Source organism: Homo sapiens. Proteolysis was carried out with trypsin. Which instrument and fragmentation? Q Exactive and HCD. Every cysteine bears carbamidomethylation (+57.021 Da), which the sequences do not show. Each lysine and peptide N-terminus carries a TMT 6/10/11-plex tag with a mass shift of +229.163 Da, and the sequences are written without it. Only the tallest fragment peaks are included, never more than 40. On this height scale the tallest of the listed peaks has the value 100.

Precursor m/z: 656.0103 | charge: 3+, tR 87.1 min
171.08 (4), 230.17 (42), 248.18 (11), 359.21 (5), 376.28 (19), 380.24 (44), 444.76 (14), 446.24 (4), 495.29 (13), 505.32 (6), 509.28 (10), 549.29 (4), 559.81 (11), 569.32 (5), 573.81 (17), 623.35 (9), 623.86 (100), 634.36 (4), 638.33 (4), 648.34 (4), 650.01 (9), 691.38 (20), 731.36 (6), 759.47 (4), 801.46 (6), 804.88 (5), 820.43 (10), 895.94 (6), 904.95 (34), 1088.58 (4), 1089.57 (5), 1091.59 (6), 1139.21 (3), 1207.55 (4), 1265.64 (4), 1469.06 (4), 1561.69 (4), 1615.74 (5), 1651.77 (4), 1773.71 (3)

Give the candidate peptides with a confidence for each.
KGDEEEEGEEK - 99%

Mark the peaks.
m/z 380.24: b3++
m/z 230.17: tag ion
m/z 691.38: y4
m/z 376.28: y1
m/z 573.81: b6++
m/z 444.76: b4++
m/z 509.28: b5++
m/z 820.43: y5
m/z 650.01: prec-H2O+++
m/z 731.36: b9++
m/z 505.32: y2
m/z 1207.55: y8
m/z 638.33: b7++
m/z 759.47: b3
m/z 634.36: y3

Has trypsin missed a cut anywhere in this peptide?
1, C-terminal to K1.

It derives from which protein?
Calnexin (CANX, P27824), residues 537 to 547.

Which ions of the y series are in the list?
y1, y2, y3, y4, y5 and y8.

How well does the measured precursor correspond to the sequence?
Computed m/z 656.0122, giving -2.9 ppm error.